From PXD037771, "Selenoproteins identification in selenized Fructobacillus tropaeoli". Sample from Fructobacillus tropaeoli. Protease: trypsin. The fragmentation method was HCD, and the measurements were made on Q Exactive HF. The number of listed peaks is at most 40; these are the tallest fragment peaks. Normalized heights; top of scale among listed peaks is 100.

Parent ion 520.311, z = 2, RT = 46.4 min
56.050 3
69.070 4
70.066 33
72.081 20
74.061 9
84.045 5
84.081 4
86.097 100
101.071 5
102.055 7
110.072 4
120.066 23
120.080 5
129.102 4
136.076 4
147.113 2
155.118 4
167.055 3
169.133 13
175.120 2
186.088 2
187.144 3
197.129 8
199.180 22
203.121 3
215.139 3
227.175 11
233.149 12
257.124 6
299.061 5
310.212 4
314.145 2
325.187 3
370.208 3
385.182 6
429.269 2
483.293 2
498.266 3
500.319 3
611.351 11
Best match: LIAGQQPVIT
Certainty: 98%
Other possibilities: none in contention
Intensity explained: 85%; Backbone bonds with an ion: 5 of 9; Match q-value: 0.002; Source protein: Large ribosomal subunit protein uL5 (rplE, A0A3F3HBK9); Protein positions: 60-69; Taxon: Fructobacillus tropaeoli; Residues the ladder does not order: A3-Q5, P7-V8
Peak labels: 70.066: imm(P); 72.081: imm(V); 74.061: imm(T); 84.045: imm(Q-NH3); 86.097: imm(L/I); 101.071: imm(Q); 102.055: y1-H2O; 120.066: y1; 169.133: int(PV-CO); 186.088: int(GQ); 197.129: int(PV); 199.180: a2; 215.139: y2-H2O; 227.175: b2; 233.149: y2; 257.124: int(QQ); 310.212: int(PVI); 314.145: int(GQQ); 325.187: int(QPV); 370.208: int(IAGQ); 385.182: int(AGQQ); 429.269: y4; 483.293: b5; 611.351: b6